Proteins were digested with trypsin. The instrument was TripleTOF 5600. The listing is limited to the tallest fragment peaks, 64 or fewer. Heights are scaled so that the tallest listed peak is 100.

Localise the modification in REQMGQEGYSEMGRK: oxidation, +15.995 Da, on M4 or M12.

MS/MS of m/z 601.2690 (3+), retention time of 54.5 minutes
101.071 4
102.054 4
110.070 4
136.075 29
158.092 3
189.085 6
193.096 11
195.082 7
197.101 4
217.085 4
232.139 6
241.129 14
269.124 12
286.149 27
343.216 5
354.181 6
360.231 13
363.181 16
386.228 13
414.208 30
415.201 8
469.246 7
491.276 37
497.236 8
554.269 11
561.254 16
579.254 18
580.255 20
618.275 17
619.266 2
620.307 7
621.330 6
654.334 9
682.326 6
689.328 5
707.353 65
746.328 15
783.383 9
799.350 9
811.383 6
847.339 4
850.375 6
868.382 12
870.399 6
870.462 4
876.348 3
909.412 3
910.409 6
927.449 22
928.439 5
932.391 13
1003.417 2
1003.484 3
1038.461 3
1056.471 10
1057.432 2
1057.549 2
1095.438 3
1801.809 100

For y4 at 491.276, y6 at 707.353 and y8 at 927.449, M4 gives a match and placement on M12 gives none. Modified at M4: REQM(ox)GQEGYSEMGRK.

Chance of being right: 0.99
Fragment matches:
360.23 → y3
491.28 → y4
620.31 → y5
707.35 → y6
354.18 → y6^2
870.40 → y7
927.45 → y8
1056.47 → y9
286.15 → b2
414.21 → b3
561.25 → b4
618.28 → b5
746.33 → b6
932.39 → b8
1095.44 → b9
689.33 → y6-18
909.41 → y8-18
910.41 → y8-17
1038.46 → y9-18
269.12 → b2-17
554.27 → b5-64
682.33 → b6-64
101.07 → imm Q
102.05 → imm E
136.08 → imm Y